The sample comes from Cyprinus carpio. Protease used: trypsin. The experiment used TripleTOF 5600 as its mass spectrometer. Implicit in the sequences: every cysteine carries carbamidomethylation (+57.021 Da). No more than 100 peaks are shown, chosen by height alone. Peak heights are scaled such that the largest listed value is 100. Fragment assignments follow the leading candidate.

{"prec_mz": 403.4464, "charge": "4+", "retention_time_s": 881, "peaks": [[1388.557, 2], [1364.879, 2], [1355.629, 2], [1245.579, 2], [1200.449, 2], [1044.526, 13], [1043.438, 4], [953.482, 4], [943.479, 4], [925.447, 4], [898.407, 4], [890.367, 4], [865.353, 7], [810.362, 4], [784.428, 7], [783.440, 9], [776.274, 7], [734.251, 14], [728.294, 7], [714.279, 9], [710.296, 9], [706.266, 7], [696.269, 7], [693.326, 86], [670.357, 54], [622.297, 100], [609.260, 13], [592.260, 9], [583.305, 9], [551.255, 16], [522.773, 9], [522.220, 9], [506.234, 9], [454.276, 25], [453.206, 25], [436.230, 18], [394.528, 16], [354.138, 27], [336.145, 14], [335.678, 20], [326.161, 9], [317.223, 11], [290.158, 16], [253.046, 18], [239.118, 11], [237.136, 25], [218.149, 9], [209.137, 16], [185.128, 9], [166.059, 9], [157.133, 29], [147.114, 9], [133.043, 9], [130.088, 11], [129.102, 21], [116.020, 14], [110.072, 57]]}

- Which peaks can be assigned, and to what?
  {"110.072": "H immonium", "129.102": "y1-H2O", "130.088": "y1-NH3", "133.043": "C(cam) immonium", "147.114": "y1", "218.149": "y2", "317.223": "y3", "335.678": "y6 2+", "394.528": "y10 3+", "454.276": "y4", "522.773": "y9 2+", "670.357": "y6", "783.440": "y7", "925.447": "y8-H2O", "943.479": "y8", "1044.526": "y9"}

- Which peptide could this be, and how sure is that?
  NSDIHTCISEHVAK (confident, 99%)

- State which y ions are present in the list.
  y1, y2, y3, y4, y6, y7, y8, y9 and y10.

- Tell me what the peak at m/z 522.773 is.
  mz=522.773; ion=y9 2+; description=the last 9 residues (TCISEHVAK), charge 2+

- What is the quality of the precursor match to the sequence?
  Calculated m/z: 403.4452; error: +2.9 ppm.